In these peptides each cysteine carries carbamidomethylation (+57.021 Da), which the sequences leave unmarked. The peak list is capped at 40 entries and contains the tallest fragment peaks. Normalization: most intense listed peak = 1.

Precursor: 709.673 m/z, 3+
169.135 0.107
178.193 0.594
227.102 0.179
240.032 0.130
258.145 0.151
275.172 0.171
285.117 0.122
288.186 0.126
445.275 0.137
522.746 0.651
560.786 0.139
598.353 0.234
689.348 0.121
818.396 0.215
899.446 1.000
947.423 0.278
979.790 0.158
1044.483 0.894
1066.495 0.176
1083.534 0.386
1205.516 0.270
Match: KELGGLEGDPSPEEDEGIQK
Confidence in the match: fairly high
PTMs: none
Formula: C89H143N23O37
Monoisotopic mass: 2126.0015 Da
Intensity explained: 74%
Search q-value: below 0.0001
Protein's organism: Homo sapiens
Neutral mass: 2125.997 Da
Annotation:
227.102: int. PE
258.145: b2
275.172: y2
445.275: y4
522.746: y9++
598.353: b6
689.348: y6
818.396: y7
899.446: b9
947.423: y8
1044.483: y9
1066.495: b11-NH3
1083.534: b11

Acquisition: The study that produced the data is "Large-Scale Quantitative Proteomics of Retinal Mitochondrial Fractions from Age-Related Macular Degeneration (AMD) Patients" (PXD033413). Sample source (organism): Homo sapiens. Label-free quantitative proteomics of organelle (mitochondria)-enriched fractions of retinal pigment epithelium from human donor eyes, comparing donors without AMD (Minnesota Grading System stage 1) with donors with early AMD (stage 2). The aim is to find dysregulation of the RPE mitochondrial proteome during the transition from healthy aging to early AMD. Sample details: material: retinal pigment epithelium, organelle-enriched fraction; clinical group: no AMD (Minnesota Grading System stage 1). Peptides were produced with trypsin as the protease. MS used: Orbitrap Fusion Lumos.